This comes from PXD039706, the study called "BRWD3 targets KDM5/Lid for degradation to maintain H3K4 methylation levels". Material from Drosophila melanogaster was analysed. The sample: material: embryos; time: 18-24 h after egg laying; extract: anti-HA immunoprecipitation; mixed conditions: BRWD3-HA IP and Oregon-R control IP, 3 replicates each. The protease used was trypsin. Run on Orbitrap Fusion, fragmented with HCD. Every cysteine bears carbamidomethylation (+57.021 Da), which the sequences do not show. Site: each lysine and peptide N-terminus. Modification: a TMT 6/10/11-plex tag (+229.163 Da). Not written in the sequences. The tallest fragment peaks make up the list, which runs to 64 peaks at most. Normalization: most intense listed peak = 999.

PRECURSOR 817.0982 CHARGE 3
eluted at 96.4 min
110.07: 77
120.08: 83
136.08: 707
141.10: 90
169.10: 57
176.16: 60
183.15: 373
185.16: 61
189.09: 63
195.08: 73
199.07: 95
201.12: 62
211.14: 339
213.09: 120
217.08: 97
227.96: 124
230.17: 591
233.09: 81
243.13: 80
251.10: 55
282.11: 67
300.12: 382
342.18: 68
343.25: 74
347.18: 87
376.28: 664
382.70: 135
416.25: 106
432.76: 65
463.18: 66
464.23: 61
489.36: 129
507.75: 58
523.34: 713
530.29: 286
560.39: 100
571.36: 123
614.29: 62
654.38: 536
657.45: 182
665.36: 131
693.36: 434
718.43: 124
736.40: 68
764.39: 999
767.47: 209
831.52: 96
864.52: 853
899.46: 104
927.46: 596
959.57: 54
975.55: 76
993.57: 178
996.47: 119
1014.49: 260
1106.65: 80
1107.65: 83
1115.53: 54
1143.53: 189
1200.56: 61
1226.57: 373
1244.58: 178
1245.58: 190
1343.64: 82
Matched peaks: 376.28 y1 +K; 523.34 y2 +F; 654.38 y3 +M; 767.47 y4 +L; 864.52 y5 +P; 432.76 y5²⁺; 993.57 y6 +E; 1106.65 y7 +I; 416.25 b1 +W; 530.29 b2 +N; 693.36 b3 +Y; 764.39 b4 +A; 927.46 b5 +Y; 1014.49 b6 +S; 1143.53 b7 +E; 1244.58 b8 +T; 1343.64 b9 +V; 975.55 y6-H2O; 996.47 b6-H2O; 1226.57 b8-H2O; 665.36 a3; 736.40 a4; 899.46 a5; 1115.53 a7; 183.15 PL-CO internal; 189.09 SE-CO internal; 199.07 SE-H2O internal; 201.12 TV internal; 211.14 PL internal; 217.08 SE internal; 233.09 YS-H2O internal; 243.13 IE internal; 251.10 YS internal; 342.18 PLM internal; 120.08 imm F; 136.08 imm Y; 230.17 tag ion; 1107.65 y7 13C; 1245.58 b8 13C
Hits:
#1 WNYAYSETVIEPLMFK [99%]
PTMs: only the fixed ones | Molecular formula: C111[13C]8H175N21[15N]2O30S | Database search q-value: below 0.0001 | Observed mass: 2448.273 Da